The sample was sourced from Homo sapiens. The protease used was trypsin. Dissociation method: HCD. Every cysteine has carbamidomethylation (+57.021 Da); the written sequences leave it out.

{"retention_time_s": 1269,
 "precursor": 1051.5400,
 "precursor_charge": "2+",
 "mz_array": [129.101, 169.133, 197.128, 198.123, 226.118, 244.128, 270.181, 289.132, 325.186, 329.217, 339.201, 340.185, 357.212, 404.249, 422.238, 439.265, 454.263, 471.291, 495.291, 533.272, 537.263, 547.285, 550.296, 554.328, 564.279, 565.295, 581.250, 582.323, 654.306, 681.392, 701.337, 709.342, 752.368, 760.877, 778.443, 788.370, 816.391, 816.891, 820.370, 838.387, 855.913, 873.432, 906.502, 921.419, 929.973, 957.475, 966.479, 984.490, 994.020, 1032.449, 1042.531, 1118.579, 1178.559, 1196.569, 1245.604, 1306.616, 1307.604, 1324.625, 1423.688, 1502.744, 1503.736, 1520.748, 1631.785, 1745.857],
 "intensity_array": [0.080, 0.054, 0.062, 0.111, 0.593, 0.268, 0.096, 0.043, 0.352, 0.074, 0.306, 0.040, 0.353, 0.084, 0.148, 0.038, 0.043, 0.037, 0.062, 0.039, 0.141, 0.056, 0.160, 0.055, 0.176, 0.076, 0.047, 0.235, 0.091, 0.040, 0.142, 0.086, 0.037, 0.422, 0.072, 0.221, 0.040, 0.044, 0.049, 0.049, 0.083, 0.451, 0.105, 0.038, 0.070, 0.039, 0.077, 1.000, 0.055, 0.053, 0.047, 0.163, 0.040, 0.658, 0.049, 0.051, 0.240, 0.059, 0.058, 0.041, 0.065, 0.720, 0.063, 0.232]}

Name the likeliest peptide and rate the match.
DKLPQPVQPDPVSHCKEK, probability 0.99

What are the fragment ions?
984.490	y8
1520.748	y13
1196.569	y10
226.118	b2-H2O
873.432	y15++
760.877	y13++
357.212	b3
325.186	QPV internal
339.201	b3-H2O
244.128	b2
1307.604	y11-NH3
582.323	b5
1745.857	y15
788.370	y6
564.279	y4
1118.579	b10
550.296	PQPVQ internal
422.238	PQPV internal
701.337	y5
537.263	PVQPD internal
906.502	b8
654.306	y11-NH3++
709.342	PVSHCK internal
404.249	y3
129.101	y1-H2O
966.479	y8-H2O
565.295	b5-NH3
329.217	a3
778.443	b7
929.973	y16++
1503.736	y13-H2O isotope
1631.785	y14-NH3
197.128	PV internal
1324.625	y11
1423.688	y12
554.328	a5
994.020	y17++
169.133	PV-CO internal
1306.616	y11-H2O
581.250	PVSHC internal
1042.531	p-H2O++
816.891	y14-NH3++ isotope
454.263	b4
289.132	CK internal
1502.744	y13-H2O
1178.559	y10-H2O
816.391	y14-NH3++
340.185	b3-NH3
752.368	y13-NH3++